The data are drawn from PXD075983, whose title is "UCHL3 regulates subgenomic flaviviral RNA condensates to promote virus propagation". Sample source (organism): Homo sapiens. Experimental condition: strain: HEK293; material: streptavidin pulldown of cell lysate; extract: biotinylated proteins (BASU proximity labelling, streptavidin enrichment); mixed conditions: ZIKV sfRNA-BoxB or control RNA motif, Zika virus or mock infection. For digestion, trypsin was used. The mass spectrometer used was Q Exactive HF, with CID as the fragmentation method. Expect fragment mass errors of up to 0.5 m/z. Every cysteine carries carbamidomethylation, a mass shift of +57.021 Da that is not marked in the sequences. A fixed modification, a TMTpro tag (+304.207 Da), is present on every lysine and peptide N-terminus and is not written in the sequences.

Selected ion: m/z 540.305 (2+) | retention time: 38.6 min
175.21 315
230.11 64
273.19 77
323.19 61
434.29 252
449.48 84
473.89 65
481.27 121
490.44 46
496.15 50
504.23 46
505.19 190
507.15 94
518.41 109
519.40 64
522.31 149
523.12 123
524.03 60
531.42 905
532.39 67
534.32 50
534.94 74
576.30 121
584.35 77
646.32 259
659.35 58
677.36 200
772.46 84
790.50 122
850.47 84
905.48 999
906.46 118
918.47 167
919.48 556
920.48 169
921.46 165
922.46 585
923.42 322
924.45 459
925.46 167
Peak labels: 175.21 is y1+ | 504.23 is y4+ | 646.32 is y6+ | 434.29 is b1+ | 505.19 is b2+ | 576.30 is b3+ | 677.36 is b4+ | 790.50 is b5+ | 905.48 is b6+ | 273.19 is y2-NH3+ | 659.35 is b4-H2O+ | 772.46 is b5-H2O+ | 531.42 is precursor-H2O++ | 906.46 is b6+ isotope
Best hit: EAATIDR 95%
Modified residues: only the fixed ones; Molecular formula: C39[13C]7H79N11[15N]2O16; Calculated mass: 1078.5943 Da; Backbone bonds with an ion: 6 of 6; Residues whose order the peaks leave open: none